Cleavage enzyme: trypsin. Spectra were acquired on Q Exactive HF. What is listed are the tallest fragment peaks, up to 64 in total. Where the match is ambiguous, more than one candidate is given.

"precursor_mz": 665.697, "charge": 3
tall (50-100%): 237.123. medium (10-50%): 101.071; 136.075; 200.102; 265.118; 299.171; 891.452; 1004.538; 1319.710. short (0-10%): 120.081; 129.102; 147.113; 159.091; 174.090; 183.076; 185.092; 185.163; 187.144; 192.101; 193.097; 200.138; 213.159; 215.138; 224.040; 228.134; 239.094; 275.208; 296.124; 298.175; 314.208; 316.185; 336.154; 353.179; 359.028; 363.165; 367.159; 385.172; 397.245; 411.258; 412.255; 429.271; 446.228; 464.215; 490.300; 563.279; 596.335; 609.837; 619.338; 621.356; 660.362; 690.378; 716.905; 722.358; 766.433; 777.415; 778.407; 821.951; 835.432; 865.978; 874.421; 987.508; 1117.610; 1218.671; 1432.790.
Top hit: TYAQVITTLINSAESQKK (very strong)
Modifications: none; Molecular formula: C87H147N23O30; Theoretical neutral mass: 1994.0684 Da; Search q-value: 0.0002; Measured neutral mass: 1994.069 Da; Order taken from the database: T1-Y2, S15-Q16
Assignments: 147.11: y1+ | 275.21: y2+ | 490.30: y4+ | 619.34: y5+ | 690.38: y6+ | 891.45: y8+ | 446.23: y8++ | 1004.54: y9+ | 1117.61: y10+ | 609.84: y11++ | 1319.71: y12+ | 660.36: y12++ | 1432.79: y13+ | 716.91: y13++ | 766.43: y14++ | 865.98: y16++ | 265.12: b2+ | 336.15: b3+ | 464.22: b4+ | 563.28: b5+ | 777.42: b7+ | 1218.67: b11+ | 129.10: y1-H2O+ | 874.42: y8-NH3+ | 987.51: y9-NH3+ | 821.95: y15-NH3++ | 237.12: a2+ | 185.16: internal-VI-CO | 187.14: internal-IT-CO | 200.10: internal-AQ | 200.14: internal-QV-CO | 213.16: internal-VI | 215.14: internal-IT | 228.13: internal-QV | 298.18: internal-ITT-H2O | 299.17: internal-AQV | 314.21: internal-VIT | 316.19: internal-ITT | 363.17: internal-YAQ | 412.26: internal-AQVI | 429.27: internal-ITTL | 101.07: imm Q | 136.08: imm Y